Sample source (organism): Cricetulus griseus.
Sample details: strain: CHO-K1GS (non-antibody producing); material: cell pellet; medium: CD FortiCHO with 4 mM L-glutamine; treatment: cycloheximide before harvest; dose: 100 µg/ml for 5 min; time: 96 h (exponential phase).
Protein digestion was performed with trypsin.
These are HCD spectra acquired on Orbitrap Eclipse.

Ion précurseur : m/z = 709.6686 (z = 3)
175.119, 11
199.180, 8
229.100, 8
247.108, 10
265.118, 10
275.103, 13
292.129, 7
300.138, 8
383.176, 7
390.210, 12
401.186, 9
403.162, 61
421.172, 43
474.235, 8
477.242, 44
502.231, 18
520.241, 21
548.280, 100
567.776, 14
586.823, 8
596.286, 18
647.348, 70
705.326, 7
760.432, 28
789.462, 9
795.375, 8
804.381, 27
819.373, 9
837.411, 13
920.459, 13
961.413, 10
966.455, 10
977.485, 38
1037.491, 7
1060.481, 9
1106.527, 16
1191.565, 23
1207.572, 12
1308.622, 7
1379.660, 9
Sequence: EYQVPMATTEGC[Carbamidomethyl]LVASTNR (confidence 99%)
Theoretical neutral mass: 2125.9772 Da; Precursor error: +3.2 ppm; Intensity explained: 79%; Cleavages seen: 14 of 18; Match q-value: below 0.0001; Residues the ladder does not order: E1-Q3, P5-M6, T17-N18
Peak assignments:
ion	m/z
y1	175.119
int. PM	229.100
a2	265.118
b2-H2O	275.103
int. YQ	292.129
int. PMA	300.138
y3	390.210
int. PMAT	401.186
b3-H2O	403.162
b3	421.172
y4	477.242
b4-H2O	502.231
b4	520.241
y5	548.280
y6	647.348
y7	760.432
y15-H2O^2	795.375
y15^2	804.381
b7	819.373
y8	920.459
y9	977.485
y10	1106.527
y11	1207.572
y12	1308.622
y13	1379.660